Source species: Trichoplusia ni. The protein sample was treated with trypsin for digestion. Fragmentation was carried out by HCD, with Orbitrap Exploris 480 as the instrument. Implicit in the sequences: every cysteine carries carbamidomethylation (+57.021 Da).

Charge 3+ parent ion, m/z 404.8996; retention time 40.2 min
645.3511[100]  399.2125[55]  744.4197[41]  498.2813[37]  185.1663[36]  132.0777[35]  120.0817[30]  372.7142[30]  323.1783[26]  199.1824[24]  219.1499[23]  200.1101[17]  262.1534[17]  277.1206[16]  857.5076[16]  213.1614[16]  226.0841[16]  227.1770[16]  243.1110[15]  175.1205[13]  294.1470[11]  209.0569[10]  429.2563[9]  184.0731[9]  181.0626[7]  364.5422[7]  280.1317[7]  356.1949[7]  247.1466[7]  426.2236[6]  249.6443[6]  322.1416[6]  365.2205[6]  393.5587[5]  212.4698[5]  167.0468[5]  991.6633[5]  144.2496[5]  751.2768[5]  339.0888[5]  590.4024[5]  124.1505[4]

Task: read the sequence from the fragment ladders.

The uncharged mass of the precursor at m/z 404.8996 (3+) is 1211.677 Da.

y series | from C-terminus | start H2O + H+ (19.018):
y1 175.1205: +156.1027 = R
y2 262.1534: +87.0329 = S
y3 399.2125: +137.0591 = H
y4 498.2813: +99.0688 = V
y5 645.3511: +147.0698 = F
y6 744.4197: +99.0686 = V
y7 857.5076: +113.0879 = L/I
Delta mass, final y ion to intact peptide (MH+): 355.18 = an unresolved gap

b ions: N-terminus first, starting mass one proton (1.007):
b2 243.1110: +242.1037 = a gap that may be N + Q (this step gives no order)
b3 356.1949: +113.0839 = L/I

Reading, N- to C-terminus: (242.1037 Da)LLVFVHSR (unresolved stretches are given as masses). Read L as L or I.

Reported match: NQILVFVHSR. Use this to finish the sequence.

Gap 242.1037 -> NQ (242.102)
Its calculated mass is 1211.677 Da, and the precursor gives 1211.677.

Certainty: 99%
What each peak is: 175.1205 [y1], 262.1534 [y2], 399.2125 [y3], 200.1101 [y3++], 498.2813 [y4], 249.6443 [y4++], 645.3511 [y5], 323.1783 [y5++], 744.4197 [y6], 372.7142 [y6++], 857.5076 [y7], 429.2563 [y7++], 243.1110 [b2], 356.1949 [b3], 226.0841 [b2-NH3], 185.1663 [int LV-CO], 199.1824 [int IL-CO], 213.1614 [int LV], 219.1499 [int VF-CO], 227.1770 [int IL], 247.1466 [int VF], 120.0817 [immonium F]